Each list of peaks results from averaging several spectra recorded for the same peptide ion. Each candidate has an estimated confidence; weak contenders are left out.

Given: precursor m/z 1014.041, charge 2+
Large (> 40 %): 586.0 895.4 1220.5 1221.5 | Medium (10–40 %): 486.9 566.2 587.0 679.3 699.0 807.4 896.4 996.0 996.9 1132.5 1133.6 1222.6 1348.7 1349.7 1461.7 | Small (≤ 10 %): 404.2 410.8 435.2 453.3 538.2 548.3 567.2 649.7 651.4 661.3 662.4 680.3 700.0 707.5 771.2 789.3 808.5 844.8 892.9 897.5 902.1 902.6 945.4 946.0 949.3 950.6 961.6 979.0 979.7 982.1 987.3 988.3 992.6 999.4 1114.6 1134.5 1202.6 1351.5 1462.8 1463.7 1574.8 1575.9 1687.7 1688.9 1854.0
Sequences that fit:
* HSDIILKPLDGMGGASIFR: 0.99
Formula: C90H147N25O26S; Bond coverage: 7 of 18; Protein match: Glutathione synthetase (gshB, P04425)
Fragment ions: 538.2 [a5], 548.3 [b5-H2O], 566.2 [b5], 567.2 [b5 iso1], 651.4 [a6], 661.3 [b6-H2O], 679.3 [b6], 680.3 [b6 iso1], 707.5 [y7], 789.3 [b7-H2O], 807.4 [b7], 808.5 [b7 iso1], 892.9 [y17-H2O(2+)], 895.4 [y9], 896.4 [y9 iso1], 902.1 [y17(2+)], 945.4 [y18(2+)], 999.4 [b9-H2O], 1114.6 [b10-H2O], 1132.5 [b10], 1133.6 [b10 iso1], 1202.6 [y12-H2O], 1220.5 [y12], 1221.5 [y12 iso1], 1348.7 [y13], 1349.7 [y13 iso1], 1461.7 [y14], 1462.8 [y14 iso1]

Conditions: This one is from Escherichia coli. The experiment used CID for fragmentation. Fragment m/z values are accurate only to about 0.5.